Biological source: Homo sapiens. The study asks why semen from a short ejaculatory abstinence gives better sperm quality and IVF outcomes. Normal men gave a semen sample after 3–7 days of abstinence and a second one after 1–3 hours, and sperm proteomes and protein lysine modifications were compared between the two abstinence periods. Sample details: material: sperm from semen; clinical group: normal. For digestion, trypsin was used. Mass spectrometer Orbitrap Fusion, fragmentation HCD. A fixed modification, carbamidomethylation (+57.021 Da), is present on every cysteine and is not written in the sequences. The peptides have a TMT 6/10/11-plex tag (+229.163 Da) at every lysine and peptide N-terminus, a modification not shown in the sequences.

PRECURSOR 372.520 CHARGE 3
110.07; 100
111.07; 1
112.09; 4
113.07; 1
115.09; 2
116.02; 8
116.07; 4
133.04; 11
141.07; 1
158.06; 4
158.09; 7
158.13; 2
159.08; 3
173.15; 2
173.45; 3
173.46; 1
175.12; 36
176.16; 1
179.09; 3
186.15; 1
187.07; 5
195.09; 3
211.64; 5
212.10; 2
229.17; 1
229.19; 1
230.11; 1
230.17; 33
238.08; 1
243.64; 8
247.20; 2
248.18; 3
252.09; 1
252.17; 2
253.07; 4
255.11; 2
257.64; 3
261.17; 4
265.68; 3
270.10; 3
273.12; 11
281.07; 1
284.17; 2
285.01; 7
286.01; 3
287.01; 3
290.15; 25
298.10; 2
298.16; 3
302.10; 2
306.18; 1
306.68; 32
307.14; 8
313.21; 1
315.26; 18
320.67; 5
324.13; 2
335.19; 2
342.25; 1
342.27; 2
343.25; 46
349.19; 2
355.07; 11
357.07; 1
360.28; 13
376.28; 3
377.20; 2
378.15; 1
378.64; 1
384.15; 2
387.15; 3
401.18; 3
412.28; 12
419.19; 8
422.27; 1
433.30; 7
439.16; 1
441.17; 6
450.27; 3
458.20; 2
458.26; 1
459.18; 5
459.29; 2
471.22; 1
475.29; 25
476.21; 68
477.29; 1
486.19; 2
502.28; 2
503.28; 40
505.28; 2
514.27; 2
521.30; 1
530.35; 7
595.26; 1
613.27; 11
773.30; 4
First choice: LCHGEDR, probability 99%
Formula: C42[13C]4H75N14[15N]O15S | Theoretical neutral mass: 1114.5392 Da | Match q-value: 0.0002 | Measured neutral mass: 1114.538 Da
Annotated peaks: 110.07 [imm(H)], 476.21 [y4], 343.25 [b1], 503.28 [b2], 175.12 [y1], 230.17 [intact tag], 475.29 [a2], 290.15 [y2], 315.26 [a1], 133.04 [imm(C(cam))], 273.12 [y2-NH3], 613.27 [y5], 419.19 [y3], 307.14 [y5(2+)], 158.09 [y1-NH3], 187.07 [int GE], 320.67 [b3(2+)], 459.18 [y4-NH3], 773.30 [y6], 112.09 [imm(R-NH3)], 159.08 [int GE-CO], 270.10 [int CH-CO], 401.18 [y3-H2O], 387.15 [y6(2+)], 195.09 [int HG], 298.10 [int CH], 458.20 [y4-H2O], 349.19 [b4(2+)], 302.10 [int GED], 324.13 [int HGE], 439.16 [int HGED], 471.22 [b6(2+)], 378.64 [y6-NH3(2+)], 378.15 [y6-H2O(2+)], 595.26 [y5-H2O]